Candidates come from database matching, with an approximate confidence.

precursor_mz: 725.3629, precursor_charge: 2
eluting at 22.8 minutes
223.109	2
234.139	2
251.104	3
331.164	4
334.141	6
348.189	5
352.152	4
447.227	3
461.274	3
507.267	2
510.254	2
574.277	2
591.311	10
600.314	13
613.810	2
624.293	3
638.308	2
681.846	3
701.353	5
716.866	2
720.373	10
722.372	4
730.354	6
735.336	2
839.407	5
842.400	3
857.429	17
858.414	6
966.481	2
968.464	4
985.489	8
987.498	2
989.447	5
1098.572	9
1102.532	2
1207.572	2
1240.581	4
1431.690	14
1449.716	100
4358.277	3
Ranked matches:
- SYTIQHQMLNSK [firm]
Modifications: none
Monoisotopic mass: 1448.7082 Da
Bonds covered: 9 of 11
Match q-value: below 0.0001
Ions assigned: a2 223.11 | b2 251.10 | y3-NH3 331.16 | b3-H2O 334.14 | y3 348.19 | b3 352.15 | b4-H2O 447.23 | y4 461.27 | internal IQHQ 507.27 | internal HQML 510.25 | y10-H2O^2 591.31 | y10^2 600.31 | y11^2 681.85 | y6 720.37 | b6 730.35 | y7 857.43 | b7 858.41 | y8-NH3 968.46 | y8 985.49 | b8 989.45 | y9 1098.57 | b9 1102.53 | precursor 1449.72

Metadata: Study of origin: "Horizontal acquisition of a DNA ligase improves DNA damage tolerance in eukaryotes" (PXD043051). Sample: Adineta vaga. The digest was prepared with trypsin. Data were collected on timsTOF Pro.